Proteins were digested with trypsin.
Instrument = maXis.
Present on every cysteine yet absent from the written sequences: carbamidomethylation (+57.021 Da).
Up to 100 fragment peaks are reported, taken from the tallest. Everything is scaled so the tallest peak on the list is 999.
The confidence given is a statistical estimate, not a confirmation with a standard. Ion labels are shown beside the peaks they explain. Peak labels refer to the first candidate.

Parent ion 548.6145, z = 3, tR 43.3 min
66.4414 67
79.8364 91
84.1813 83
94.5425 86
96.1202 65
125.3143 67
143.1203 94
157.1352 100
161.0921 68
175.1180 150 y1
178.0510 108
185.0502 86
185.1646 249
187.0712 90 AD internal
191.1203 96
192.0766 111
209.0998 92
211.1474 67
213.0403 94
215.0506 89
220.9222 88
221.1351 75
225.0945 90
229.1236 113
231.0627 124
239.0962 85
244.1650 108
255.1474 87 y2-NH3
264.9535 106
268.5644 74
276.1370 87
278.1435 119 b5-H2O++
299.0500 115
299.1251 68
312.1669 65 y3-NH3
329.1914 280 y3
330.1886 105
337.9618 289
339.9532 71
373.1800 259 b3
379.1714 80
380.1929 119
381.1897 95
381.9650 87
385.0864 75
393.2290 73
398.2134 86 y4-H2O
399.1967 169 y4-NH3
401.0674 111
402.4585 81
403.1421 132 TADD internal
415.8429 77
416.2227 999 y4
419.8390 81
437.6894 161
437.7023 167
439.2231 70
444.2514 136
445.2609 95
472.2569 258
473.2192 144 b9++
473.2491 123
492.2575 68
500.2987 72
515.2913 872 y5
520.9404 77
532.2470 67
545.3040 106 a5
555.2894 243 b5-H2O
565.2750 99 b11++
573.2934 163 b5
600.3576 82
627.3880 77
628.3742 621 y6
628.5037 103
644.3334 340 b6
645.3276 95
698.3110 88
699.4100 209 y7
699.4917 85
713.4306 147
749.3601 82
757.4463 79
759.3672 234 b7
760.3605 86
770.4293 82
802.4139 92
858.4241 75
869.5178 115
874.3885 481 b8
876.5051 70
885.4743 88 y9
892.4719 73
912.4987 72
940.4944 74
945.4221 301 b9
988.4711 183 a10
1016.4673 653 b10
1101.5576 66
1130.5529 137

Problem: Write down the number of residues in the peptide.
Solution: Length: 16 residues.

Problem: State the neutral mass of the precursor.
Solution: With 1.00728 as the proton mass, (m/z − 1.00728) × 3 = 1642.822 Da.

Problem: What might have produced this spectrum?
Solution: {"RSEVTADDAALVSGPR": "99%"}

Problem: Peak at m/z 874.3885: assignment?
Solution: Identity of m/z 874.3885: b8 - the first 8 residues (RSEVTADD), charge 1+.

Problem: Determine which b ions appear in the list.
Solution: b3, b5, b6, b7, b8, b9, b10 and b11.

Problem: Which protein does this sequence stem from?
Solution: DEK-C domain-containing protein (CHLRE_12g513150v5, A8JH97), residues 35 to 50.